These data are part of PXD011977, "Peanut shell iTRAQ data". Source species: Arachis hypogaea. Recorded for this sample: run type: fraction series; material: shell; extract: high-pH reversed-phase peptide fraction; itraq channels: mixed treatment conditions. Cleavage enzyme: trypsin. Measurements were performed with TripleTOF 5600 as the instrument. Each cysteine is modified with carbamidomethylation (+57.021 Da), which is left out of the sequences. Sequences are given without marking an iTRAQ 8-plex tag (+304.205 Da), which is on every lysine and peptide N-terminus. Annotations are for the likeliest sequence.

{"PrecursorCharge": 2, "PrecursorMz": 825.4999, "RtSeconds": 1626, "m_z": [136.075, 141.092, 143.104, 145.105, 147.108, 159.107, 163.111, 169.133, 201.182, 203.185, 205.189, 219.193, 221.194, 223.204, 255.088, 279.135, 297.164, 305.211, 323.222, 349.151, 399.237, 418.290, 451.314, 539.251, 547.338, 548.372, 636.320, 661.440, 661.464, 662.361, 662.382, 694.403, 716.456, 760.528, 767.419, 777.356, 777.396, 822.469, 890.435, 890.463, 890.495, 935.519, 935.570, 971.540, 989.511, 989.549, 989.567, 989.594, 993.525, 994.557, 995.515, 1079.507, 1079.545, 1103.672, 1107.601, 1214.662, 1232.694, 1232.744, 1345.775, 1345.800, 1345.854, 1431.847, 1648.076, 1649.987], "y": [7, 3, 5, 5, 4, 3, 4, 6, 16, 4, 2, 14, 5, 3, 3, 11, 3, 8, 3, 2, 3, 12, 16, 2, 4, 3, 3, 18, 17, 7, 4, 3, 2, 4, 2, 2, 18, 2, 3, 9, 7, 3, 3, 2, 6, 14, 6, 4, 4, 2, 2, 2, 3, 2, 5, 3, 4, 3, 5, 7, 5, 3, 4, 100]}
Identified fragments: 305.21 -> tag ion; 418.29 -> b1; 451.31 -> y1; 547.34 -> b2; 661.46 -> y3; 662.36 -> b3; 760.53 -> y4; 777.40 -> b4; 890.46 -> b5; 971.54 -> b6-H2O; 989.55 -> b6; 1103.67 -> y7; 1232.69 -> y8; 1649.99 -> parent
Suggested sequence: IEDDIVPLK
Reliability: 0.99
Formula: C61[13C]14H128N16[15N]2O22 | Bond coverage: 7 of 8 | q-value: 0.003 | Observed mass: 1648.985 Da | Stretches of unproven order: P7-L8